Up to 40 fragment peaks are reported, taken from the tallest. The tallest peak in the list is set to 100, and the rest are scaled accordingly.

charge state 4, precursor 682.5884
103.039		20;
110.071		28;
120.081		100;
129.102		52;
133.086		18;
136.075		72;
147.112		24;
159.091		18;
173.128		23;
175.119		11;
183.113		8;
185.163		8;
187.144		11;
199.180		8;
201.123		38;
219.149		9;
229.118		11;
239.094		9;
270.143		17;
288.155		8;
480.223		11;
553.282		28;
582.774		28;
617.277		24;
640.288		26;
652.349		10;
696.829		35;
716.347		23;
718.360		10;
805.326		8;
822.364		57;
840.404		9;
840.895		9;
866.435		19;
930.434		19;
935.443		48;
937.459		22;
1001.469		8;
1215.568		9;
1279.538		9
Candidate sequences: {"KTESFDNLLSTVIDYADVVHSM[+15.9949]AR": 0.99}
Formula: C118H187N31O41S; Precursor mass error: +0.9 ppm; Cleavages seen: 12 of 23; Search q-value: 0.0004; Source protein: SD10041p (IKKepsilon, Q86PE7); Residues: 465-488; Taxon: Drosophila melanogaster; Measured neutral mass: 2726.324 Da
Labelled peaks: 110.071 -> immonium H, 120.081 -> immonium F, 136.075 -> immonium Y, 173.128 -> LS-CO internal, 175.119 -> y1+, 183.113 -> LS-H2O internal, 201.123 -> LS internal, 229.118 -> ID internal, 270.143 -> STV-H2O internal, 288.155 -> STV internal, 480.223 -> y4+, 553.282 -> y5-CH4SO+, 582.774 -> y10++, 617.277 -> y5+, 640.288 -> y11++, 652.349 -> y6-CH4SO+, 696.829 -> y12++, 716.347 -> y6+, 805.326 -> b7-NH3+, 822.364 -> b7+, 840.404 -> y15++, 930.434 -> y8+, 935.443 -> b8+, 1001.469 -> y9+, 1215.568 -> y11-CH4SO+

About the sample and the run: The biological material was derived from Drosophila melanogaster. The digest was prepared with trypsin. For these measurements the instrument was Q Exactive and fragmentation was done by HCD.